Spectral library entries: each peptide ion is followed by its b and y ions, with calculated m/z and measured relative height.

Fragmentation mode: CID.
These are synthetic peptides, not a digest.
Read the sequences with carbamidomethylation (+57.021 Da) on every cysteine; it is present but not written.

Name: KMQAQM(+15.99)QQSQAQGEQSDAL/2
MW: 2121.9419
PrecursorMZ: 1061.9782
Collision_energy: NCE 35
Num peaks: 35
388.201 40 b3
405.198 20 y4
459.238 70 b4
533.257 160 y5
587.297 100 b5
603.274 40 b10 2+
662.299 20 y6
702.822 10 b12 2+
719.321 240 y7
731.332 30 b13 2+
734.332 150 b6
795.854 100 b14 2+
847.379 350 y8
859.883 380 b15 2+
862.391 240 b7
903.399 160 b16 2+
918.416 480 y9
960.912 569 b17 2+
990.450 589 b8
996.431 839 b18 2+
1046.475 160 y10
1077.482 190 b9
1133.507 420 y11
1205.540 689 b10
1261.566 150 y12
1276.577 649 b11
1389.624 100 y13
1404.636 999 b12
1461.657 130 b13
1536.659 100 y14
1590.700 410 b14
1664.718 50 y15
1718.758 50 b15
1735.755 80 y16
1863.814 30 y17

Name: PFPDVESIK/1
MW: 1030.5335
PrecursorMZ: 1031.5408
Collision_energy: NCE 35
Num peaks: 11
347.229 60 y3
457.208 120 b4
476.271 90 y4
556.277 120 b5
575.340 380 y5
685.319 420 b6
690.367 30 y6
772.351 190 b7
787.420 999 y7
885.435 300 b8
934.488 90 y8

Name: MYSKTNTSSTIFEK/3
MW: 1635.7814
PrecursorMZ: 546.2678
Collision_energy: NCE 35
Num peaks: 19
276.155 10 y2
295.111 100 b2
363.168 20 b6 2+
406.213 20 y7 2+
413.692 20 b7 2+
423.224 50 y3
457.208 30 b8 2+
510.238 10 b4
536.308 70 y4
628.330 30 y11 2+
637.356 60 y5
671.846 999 y12 2+
724.388 160 y6
725.329 70 b6
745.845 30 b13 2+
753.378 929 y13 2+
811.420 70 y7
826.376 10 b7
913.408 10 b8

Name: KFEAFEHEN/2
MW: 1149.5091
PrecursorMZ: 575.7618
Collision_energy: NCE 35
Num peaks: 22
262.103 60 y2
264.606 30 y4 2+
276.171 80 b2
338.140 20 y5 2+
373.659 30 y6 2+
376.684 30 b6 2+
399.162 190 y3
405.213 80 b3
438.180 40 y7 2+
445.214 460 b7 2+
476.250 90 b4
509.735 999 b8 2+
511.714 170 y8 2+
528.205 140 y4
623.319 130 b5
675.273 180 y5
746.310 270 y6
752.361 220 b6
875.353 320 y7
889.420 390 b7
1018.463 90 b8
1022.421 589 y8

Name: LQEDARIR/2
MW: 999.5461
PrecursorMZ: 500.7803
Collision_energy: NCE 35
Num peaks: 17
175.119 270 y1
242.150 440 b2
258.174 999 y4 2+
288.203 180 y2
315.688 370 y5 2+
357.182 20 b6 2+
371.193 130 b3
380.209 160 y6 2+
413.725 10 b7 2+
444.304 420 y3
486.219 330 b4
515.341 849 y4
557.257 10 b5
630.368 160 y5
713.358 250 b6
759.411 270 y6
826.442 310 b7

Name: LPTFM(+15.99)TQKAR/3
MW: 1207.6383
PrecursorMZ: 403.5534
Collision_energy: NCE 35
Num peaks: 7
211.144 206 b2
374.251 176 y3
375.700 88 y6 2+
449.234 176 y7 2+
499.758 999 y8 2+
517.771 176 b9 2+
548.284 999 y9 2+

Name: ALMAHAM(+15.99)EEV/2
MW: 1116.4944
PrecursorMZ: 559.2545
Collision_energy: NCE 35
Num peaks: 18
185.128 40 b2
247.129 10 y2
316.169 20 b3
371.672 20 b7 2+
376.171 30 y3
387.206 10 b4
436.194 90 b8 2+
467.194 40 y8 2+
500.715 999 b9 2+
523.207 30 y4
524.265 30 b5
595.302 20 b6
731.303 20 y6
742.337 100 b7
802.340 40 y7
871.380 150 b8
933.380 100 y8
1000.423 160 b9

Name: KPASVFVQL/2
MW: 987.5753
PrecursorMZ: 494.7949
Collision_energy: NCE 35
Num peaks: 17
226.155 30 b2
242.150 270 b5 2+
260.160 280 y2
297.192 30 b3
315.684 20 b6 2+
359.229 110 y3
365.218 240 b7 2+
384.224 60 b4
429.248 999 b8 2+
483.293 200 b5
506.297 70 y4
605.366 40 y5
630.361 380 b6
692.398 20 y6
729.429 949 b7
763.435 20 y7
857.488 529 b8

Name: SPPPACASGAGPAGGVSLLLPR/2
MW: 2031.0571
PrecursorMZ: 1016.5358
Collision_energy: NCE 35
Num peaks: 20
385.256 10 y3
681.302 10 b7
698.456 30 y6
896.393 30 b10
911.567 30 y9
924.493 999 y20 2+
953.415 10 b11
973.020 90 y21 2+
1079.657 40 y11
1136.679 80 y12
1207.716 20 y13
1264.737 50 y14
1334.616 20 b16
1351.769 50 y15
1422.806 30 y16
1582.837 20 y17
1647.816 20 b19
1750.927 30 y19
1760.900 30 b20
1847.980 60 y20